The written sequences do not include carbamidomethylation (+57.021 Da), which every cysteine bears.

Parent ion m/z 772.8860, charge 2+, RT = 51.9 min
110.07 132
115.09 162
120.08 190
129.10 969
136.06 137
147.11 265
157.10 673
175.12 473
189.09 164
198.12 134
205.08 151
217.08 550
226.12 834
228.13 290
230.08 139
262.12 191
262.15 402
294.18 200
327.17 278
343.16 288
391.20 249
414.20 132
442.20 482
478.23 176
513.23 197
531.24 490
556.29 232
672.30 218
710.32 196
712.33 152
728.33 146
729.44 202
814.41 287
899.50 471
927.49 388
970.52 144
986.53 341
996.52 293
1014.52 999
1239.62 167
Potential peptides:
1. TIREEGQISPQTDA (good)
PTMs: none
Calculated mass: 1543.7478 Da
Precursor mass error: +6.2 ppm
Share of listed intensity explained: 39%
Backbone bonds with an ion: 6 of 13
From protein: ATP synthase subunit alpha, mitochondrial (atp-1, Q9XXK1)
Residues the ladder does not order: T1-Q7, D13-A14
Explained peaks:
  1014.52 b9
  531.24 y5
  442.20 int PQTD
  899.50 a8
  927.49 b8
  986.53 a9
  996.52 b9-H2O
  814.41 b7
  327.17 int PQT
  556.29 b10(2+)
  513.23 y5-H2O
  1239.62 b11
  205.08 y2
  414.20 int SPQT

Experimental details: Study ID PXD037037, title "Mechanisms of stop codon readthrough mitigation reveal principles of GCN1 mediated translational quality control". Species in the dataset: Caenorhabditis elegans and Homo sapiens. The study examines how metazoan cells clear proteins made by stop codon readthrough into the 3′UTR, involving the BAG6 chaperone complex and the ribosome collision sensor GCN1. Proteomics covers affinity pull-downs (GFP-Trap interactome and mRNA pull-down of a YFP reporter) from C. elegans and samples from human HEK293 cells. Protease used: trypsin. Which instrument and fragmentation? Q Exactive HF and HCD.